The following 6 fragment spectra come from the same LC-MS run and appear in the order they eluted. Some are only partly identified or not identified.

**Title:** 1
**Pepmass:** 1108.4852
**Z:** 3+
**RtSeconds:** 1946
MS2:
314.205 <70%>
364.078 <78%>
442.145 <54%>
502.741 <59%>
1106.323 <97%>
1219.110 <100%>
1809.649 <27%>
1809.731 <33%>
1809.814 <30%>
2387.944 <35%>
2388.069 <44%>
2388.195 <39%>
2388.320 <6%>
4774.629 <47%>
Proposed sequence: unidentified

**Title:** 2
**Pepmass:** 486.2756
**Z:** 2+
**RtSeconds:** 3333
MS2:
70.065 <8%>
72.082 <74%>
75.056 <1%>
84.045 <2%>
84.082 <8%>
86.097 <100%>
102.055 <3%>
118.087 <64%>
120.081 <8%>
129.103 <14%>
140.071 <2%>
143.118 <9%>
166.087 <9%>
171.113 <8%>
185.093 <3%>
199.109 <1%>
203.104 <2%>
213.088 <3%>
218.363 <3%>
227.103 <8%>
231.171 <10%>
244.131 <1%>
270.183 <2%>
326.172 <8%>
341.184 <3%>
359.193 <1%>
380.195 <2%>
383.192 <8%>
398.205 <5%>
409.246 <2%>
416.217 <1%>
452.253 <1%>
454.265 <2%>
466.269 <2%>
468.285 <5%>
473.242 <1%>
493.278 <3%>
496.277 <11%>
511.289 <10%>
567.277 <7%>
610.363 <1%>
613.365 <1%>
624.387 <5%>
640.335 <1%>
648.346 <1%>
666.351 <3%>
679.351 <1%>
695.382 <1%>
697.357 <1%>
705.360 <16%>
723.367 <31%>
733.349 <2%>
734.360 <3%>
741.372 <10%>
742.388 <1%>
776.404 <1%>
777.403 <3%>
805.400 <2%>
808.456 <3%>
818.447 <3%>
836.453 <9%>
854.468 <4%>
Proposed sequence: ETKPEVGLV, possible
Interpreted peaks:
y1	118.087
y2	231.171
y6	613.365
b3	359.193
b7	741.372
b8	854.468
y3-H2O	270.183
b2-H2O	213.088
b3-H2O	341.184
b5-H2O	567.277
b6-H2O	666.351
b7-H2O	723.367
b8-H2O	836.453
a1	102.055
a2	203.104
internal-GL-CO	143.118
internal-GL	171.113
internal-PE-CO	199.109
internal-PE	227.103
internal-PEV	326.172
internal-PEVG	383.192
internal-KPEV	454.265
internal-PEVGL	496.277
imm P	70.065
imm V	72.082
imm E-H2O	84.045
imm K-NH3	84.082
imm L/I	86.097

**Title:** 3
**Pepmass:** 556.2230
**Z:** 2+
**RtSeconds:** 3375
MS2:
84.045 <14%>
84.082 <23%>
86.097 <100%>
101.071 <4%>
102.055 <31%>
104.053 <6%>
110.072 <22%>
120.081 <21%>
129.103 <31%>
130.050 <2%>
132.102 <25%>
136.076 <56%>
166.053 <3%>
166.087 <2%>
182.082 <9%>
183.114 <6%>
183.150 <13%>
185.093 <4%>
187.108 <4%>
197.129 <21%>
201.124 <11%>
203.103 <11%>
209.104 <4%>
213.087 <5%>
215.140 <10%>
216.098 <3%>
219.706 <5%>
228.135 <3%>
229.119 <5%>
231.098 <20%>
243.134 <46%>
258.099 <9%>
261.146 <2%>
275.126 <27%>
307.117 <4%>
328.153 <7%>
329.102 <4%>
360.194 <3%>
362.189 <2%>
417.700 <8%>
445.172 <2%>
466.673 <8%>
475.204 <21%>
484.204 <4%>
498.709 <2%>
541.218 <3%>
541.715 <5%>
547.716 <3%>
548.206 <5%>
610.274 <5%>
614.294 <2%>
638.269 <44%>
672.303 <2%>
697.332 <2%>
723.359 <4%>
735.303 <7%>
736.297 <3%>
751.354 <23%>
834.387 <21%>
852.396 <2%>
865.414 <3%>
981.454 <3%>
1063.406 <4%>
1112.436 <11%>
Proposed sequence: none found

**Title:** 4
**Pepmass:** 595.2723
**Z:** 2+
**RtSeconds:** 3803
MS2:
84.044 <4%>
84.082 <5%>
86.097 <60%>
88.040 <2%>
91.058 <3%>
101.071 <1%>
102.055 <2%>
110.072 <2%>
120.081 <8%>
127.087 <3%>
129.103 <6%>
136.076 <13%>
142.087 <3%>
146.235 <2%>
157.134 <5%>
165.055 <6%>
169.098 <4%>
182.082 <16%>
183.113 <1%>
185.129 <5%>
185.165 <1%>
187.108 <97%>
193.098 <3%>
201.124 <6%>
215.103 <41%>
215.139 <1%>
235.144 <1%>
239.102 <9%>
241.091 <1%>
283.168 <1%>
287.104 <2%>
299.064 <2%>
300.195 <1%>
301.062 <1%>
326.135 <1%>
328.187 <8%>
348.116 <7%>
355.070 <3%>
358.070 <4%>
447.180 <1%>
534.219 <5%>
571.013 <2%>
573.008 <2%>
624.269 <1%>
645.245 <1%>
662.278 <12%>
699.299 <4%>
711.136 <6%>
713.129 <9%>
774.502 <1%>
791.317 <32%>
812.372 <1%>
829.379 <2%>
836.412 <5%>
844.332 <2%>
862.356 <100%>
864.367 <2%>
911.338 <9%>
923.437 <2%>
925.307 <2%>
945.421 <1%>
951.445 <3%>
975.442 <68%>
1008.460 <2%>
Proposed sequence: no reliable match

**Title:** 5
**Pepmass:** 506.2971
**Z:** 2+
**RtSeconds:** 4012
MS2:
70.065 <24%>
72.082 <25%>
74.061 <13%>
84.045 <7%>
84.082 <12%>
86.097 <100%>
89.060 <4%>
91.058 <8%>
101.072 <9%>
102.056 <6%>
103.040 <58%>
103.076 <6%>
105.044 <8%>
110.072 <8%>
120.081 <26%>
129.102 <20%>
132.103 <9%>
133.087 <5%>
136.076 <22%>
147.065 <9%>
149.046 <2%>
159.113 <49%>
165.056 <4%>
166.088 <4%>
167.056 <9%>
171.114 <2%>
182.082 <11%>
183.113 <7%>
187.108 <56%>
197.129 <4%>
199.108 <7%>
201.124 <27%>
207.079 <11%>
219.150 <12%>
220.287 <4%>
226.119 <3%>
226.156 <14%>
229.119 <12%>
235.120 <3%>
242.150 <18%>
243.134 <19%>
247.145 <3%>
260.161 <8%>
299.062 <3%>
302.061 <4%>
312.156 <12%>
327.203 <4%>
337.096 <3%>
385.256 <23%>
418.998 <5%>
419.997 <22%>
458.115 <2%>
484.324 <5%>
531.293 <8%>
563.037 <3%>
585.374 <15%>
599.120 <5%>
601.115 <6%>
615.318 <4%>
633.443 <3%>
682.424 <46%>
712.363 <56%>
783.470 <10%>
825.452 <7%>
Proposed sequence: EVTPTVPRI, confident
PTMs: none | Explained intensity: 36% | From protein: Hyccin 2 (HYCC2, Q8IXS8) | Species: Homo sapiens | Residues the ladder does not order: E1-V2, P7-R8
Interpreted peaks:
y1	132.103
y3	385.256
y4	484.324
y5	585.374
y6	682.424
y7	783.470
b2	229.119
b3-H2O	312.156
a1	102.056
a2	201.124
imm P	70.065
imm V	72.082
imm T	74.061
imm E-H2O	84.045
imm L/I	86.097

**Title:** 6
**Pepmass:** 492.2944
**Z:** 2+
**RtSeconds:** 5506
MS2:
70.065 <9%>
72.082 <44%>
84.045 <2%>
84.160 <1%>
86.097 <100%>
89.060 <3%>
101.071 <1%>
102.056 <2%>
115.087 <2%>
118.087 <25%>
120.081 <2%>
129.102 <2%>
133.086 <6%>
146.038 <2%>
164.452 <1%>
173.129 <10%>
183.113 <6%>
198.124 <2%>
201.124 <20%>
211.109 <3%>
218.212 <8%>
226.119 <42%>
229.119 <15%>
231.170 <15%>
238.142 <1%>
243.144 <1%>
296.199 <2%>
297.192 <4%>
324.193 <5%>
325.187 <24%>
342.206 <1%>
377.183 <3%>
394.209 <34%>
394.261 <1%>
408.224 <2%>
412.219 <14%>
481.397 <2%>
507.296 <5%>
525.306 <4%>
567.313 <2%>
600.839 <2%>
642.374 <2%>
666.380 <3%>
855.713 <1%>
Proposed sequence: EVIPQVSLV, probable
PTMs: none | Explained intensity: 77% | From protein: GPI ethanolamine phosphate transferase 3, catalytic subunit (PIGO, Q8TEQ8) | Species: Homo sapiens | Residues the ladder does not order: E1-V2, P4-Q5
Interpreted peaks:
y1	118.087
y2	231.170
y6	642.374
b2	229.119
b3	342.206
b5	567.313
b6	666.380
b2-H2O	211.109
b3-H2O	324.193
a1	102.056
a2	201.124
internal-PQ-CO	198.124
internal-PQ	226.119
internal-PQV	325.187
internal-PQVS	412.219
internal-PQVSL	525.306
imm P	70.065
imm V	72.082
imm E-H2O	84.045
imm L/I	86.097
imm Q	101.071

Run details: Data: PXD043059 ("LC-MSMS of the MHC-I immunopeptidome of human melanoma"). Taxonomy: Homo sapiens. Conditions of this sample: extract: MHC class I immunoprecipitated peptides. No protease was used to prepare these peptides. Acquired on orbitrap.